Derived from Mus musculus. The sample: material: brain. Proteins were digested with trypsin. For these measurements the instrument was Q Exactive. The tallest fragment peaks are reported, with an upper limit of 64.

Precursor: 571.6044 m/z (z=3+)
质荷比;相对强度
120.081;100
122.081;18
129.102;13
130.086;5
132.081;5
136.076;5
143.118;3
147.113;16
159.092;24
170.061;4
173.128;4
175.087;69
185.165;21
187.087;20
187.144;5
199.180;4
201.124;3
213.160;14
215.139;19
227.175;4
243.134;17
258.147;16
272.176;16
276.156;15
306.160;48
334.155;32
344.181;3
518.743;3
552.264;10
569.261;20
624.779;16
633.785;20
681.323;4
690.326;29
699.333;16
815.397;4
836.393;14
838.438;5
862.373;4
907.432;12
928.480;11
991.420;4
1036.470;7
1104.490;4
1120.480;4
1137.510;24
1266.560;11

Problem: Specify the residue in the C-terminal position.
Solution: K (lysine).

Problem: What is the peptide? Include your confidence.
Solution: FWIETEAHFFEEK
Certainty: 0.99

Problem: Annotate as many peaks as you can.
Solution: y1 +K at 147.113, y2 +E at 276.156, y4 +FE at 552.264, y5 +F at 699.333, y6 +H at 836.393, y7 +A at 907.432, y8 +E at 1036.470, y8 2+ at 518.743, y9 +T at 1137.510, y9 2+ at 569.261, y10 +E at 1266.560, y10 2+ at 633.785, y11 2+ +I at 690.326, b2 +FW at 334.155, y1-H2O at 129.102, y1-NH3 at 130.086, y2-H2O at 258.147, y5-H2O at 681.323, y9-NH3 at 1120.480, y10-H2O 2+ at 624.779, a2 at 306.160, int(IE-CO) at 215.139, int(IE) at 243.134, int(IET) at 344.181, F immonium at 120.081, W immonium at 159.092